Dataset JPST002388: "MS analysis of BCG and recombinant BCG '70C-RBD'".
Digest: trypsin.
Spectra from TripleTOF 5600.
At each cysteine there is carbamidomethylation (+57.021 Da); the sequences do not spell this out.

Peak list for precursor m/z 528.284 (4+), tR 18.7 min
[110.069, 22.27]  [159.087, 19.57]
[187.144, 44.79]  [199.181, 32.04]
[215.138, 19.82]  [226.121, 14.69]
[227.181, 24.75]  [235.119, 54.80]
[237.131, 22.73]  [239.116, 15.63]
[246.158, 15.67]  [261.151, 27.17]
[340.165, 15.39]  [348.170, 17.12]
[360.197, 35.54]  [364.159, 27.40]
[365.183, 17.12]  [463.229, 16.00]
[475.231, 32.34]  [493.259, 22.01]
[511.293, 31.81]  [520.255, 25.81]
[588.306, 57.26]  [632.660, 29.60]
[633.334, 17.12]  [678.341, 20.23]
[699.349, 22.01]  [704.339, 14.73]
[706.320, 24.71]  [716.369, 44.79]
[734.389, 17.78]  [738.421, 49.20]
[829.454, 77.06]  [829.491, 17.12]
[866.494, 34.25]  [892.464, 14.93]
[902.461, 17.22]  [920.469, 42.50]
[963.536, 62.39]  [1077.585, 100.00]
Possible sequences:
1) TIPHEVGWIGGPGAGAVHLNK 90%
Precursor neutral mass: 2109.107 Da
Labelled peaks: 110.069 imm. H, 187.144 a2+, 215.138 b2+, 235.119 PH internal, 261.151 y2+, 364.159 PHE internal, 463.229 PHEV internal, 511.293 y4+, 632.660 y19+++, 716.369 b7-H2O+, 734.389 b7+, 738.421 y7+, 866.494 y9+, 892.464 a8+, 902.461 b8-H2O+, 920.469 b8+, 963.536 y10+, 1077.585 y12+